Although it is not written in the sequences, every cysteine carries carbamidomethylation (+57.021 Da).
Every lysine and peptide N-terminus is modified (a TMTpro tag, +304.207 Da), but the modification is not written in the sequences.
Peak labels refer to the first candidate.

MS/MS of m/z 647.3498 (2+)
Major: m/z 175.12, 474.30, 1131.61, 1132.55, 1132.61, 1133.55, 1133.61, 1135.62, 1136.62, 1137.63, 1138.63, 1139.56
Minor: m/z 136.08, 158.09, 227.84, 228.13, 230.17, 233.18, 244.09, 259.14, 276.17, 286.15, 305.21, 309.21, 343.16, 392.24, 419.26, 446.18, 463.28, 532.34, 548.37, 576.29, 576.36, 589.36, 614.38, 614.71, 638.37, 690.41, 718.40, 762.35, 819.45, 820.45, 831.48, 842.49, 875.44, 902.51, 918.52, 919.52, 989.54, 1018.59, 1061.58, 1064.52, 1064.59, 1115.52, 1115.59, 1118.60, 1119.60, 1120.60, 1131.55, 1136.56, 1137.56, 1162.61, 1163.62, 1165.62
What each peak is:
* 175.12 = y1+
* 576.29 = y4+
* 762.35 = y6+
* 875.44 = y7+
* 419.26 = b1+
* 532.34 = b2+
* 589.36 = b3+
* 718.40 = b4+
* 831.48 = b5+
* 158.09 = y1-NH3+
* 286.15 = y2-NH3+
* 446.18 = y3-NH3+
* 690.41 = a4+
* 305.21 = whole tag
Potential peptides:
1. NLGELCQR | 90%
Modified residues: only the fixed ones | Molecular formula: C47[13C]7H93N15[15N]2O17S | Theoretical neutral mass: 1292.6832 Da | Mass error: +1.5 ppm | Explained intensity: 16% | Cleavages seen: 6 of 7 | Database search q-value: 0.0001 | Order taken from the database: C6-Q7

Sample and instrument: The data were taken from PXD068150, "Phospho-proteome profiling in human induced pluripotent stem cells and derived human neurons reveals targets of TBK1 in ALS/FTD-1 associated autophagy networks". The sample was taken from Homo sapiens. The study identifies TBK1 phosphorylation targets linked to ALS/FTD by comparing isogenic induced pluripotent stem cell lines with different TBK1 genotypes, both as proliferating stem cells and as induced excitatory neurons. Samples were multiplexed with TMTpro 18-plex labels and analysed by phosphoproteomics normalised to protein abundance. Experimental condition: method: TMTpro 18-plex, Orbitrap HCD MS2. Enzyme: trypsin. For these spectra the fragmentation method was HCD.